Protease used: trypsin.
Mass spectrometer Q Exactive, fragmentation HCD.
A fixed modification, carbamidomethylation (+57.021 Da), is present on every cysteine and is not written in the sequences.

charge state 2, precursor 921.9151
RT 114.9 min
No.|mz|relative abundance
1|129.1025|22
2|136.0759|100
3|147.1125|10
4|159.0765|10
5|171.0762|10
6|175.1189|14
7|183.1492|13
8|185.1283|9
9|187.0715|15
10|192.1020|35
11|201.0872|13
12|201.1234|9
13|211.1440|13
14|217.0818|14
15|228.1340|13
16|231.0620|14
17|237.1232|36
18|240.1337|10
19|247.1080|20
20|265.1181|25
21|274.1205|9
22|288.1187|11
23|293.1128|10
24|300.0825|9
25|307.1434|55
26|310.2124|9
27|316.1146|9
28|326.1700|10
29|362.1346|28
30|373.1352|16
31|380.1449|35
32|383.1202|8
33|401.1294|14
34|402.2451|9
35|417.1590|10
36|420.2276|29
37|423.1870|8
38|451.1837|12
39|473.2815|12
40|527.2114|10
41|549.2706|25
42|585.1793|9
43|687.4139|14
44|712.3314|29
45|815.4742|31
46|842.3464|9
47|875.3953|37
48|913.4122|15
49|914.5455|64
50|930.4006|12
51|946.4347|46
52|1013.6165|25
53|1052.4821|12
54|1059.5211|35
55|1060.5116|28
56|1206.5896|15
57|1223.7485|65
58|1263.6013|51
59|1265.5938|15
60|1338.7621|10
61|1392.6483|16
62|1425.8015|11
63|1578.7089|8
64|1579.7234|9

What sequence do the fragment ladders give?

Precursor m/z 921.9151, charge 2+, neutral mass 1841.816 Da.

y ions read from the C-terminal end; the starting point is water plus a proton (19.018):
y1 147.1125: +128.0947 = K
y2 307.1434: +160.0309 = C(+57.02)
y3 420.2276: +113.0842 = L/I
y4 549.2706: +129.0430 = E
y5 712.3314: +163.0608 = Y
y6 875.3953: +163.0639 = Y
y7 946.4347: +71.0394 = A
y8 1059.5211: +113.0864 = L/I
y9 1206.5896: +147.0685 = F
y10 1263.6013: +57.0117 = G
y11 1392.6483: +129.0470 = E
y? 1578.7089: +186.0606 = a mass that would fit W, or A + D, or E + G
From the last y ion up to MH+: 264.11 = a mass that would fit T + Y

The b ladder begins at 1.007 (a proton) and is read from the N-terminus:
b2 265.1181: +264.1108 = a mass that would fit T + Y
b3 380.1449: +115.0268 = D
b4 451.1837: +71.0388 = A

Partial sequence: [264.1108 Da]DAEGFLAYYELCK. Any L could be I.

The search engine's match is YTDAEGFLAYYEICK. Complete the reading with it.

The gap of 264.1108 is YT, calculated 264.111.
The peptide's calculated mass is 1841.818 Da.

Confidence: confident
Marked peaks:
147.11 y1
307.14 y2
420.23 y3
549.27 y4
712.33 y5
875.40 y6
946.43 y7
1059.52 y8
1206.59 y9
1263.60 y10
1392.65 y11
1578.71 y13
265.12 b2
380.14 b3
451.18 b4
129.10 y1-H2O
247.11 b2-H2O
362.13 b3-H2O
237.12 a2
423.19 a4
913.41 p-NH3++
159.08 internal DA-CO
185.13 internal LA
187.07 internal DA
201.09 internal AE
217.08 internal TD
274.12 internal IC
288.12 internal TDA
293.11 internal YE
316.11 internal DAE
373.14 internal DAEG
417.16 internal TDAE
527.21 internal AYYE
136.08 imm. Y
1579.72 y13 13C